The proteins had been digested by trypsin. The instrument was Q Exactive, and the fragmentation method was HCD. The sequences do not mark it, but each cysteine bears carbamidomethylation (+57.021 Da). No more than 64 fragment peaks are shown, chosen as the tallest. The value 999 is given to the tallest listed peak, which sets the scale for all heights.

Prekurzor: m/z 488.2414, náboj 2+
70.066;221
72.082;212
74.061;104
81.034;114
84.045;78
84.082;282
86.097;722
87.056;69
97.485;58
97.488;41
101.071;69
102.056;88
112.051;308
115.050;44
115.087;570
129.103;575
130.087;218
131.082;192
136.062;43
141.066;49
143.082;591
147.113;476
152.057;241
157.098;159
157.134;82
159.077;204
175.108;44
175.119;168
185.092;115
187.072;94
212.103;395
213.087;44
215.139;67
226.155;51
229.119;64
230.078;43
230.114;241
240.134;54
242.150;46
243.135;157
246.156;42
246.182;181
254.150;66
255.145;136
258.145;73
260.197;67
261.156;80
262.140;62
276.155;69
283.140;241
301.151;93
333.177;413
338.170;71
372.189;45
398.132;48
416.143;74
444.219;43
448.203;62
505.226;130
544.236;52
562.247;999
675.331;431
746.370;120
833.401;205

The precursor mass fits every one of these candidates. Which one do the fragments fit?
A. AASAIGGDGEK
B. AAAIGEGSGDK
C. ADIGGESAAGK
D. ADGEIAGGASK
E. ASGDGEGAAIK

A; AASAIGGDGEK. Ion types: b and y; matched: 13 for A, 4 for B, 2 for C, 2 for D and 3 for E.

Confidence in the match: 99%
Marked peaks:
mz,ion
147.113,y1
276.155,y2
333.177,y3
448.203,y4
505.226,y5
562.247,y6
675.331,y7
338.170,y7(2+)
746.370,y8
833.401,y9
143.082,b2
230.114,b3
301.151,b4
129.103,y1-H2O
130.087,y1-NH3
258.145,y2-H2O
544.236,y6-H2O
212.103,b3-H2O
283.140,b4-H2O
115.087,a2
87.056,int. GG-CO
115.050,int. GG
131.082,int. AS-CO
141.066,int. AS-H2O
159.077,int. AS
187.072,int. GE
230.078,int. GGD
242.150,int. AIG
84.045,Imm-E-H2O
84.082,Imm-K-NH3
86.097,Imm-L/I
102.056,Imm-E